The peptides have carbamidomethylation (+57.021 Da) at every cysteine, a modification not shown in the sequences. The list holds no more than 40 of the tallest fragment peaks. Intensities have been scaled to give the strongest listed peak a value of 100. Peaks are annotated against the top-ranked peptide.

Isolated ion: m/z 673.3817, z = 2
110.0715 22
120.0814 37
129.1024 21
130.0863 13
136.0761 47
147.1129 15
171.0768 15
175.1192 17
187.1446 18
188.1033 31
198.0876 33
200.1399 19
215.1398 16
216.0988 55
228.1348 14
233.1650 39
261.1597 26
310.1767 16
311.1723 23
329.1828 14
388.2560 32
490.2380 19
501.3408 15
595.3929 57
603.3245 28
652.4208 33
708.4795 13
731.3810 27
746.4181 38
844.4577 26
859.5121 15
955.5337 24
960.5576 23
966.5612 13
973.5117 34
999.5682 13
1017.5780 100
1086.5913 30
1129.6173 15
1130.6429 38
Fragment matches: [(147.1129, "y1"), (388.2560, "y4"), (501.3408, "y5"), (746.4181, "y7"), (859.5121, "y8"), (960.5576, "y9"), (1017.5780, "y10"), (216.0988, "b2"), (329.1828, "b3"), (129.1024, "y1-18"), (130.0863, "y1-17"), (200.1399, "y2-18"), (999.5682, "y10-18"), (198.0876, "b2-18"), (311.1723, "b3-18"), (188.1033, "a2"), (187.1446, "int(TI-28)"), (215.1398, "int(TI)"), (228.1348, "int(LN)")]
ID: NTIGTLNMLGLAK (confidence 99%)
Formula: C58H104N16O18S
Error: +4.0 ppm
Explained intensity: 47%
Bonds covered: 8 of 12
Protein match: UDP-glucuronic acid decarboxylase 1 (UXS1, Q8NBZ7)
Protein positions: 179-191
Protein's organism: Homo sapiens
Neutral mass: 1344.749 Da

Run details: Sample from Homo sapiens. The experiment used HCD for fragmentation.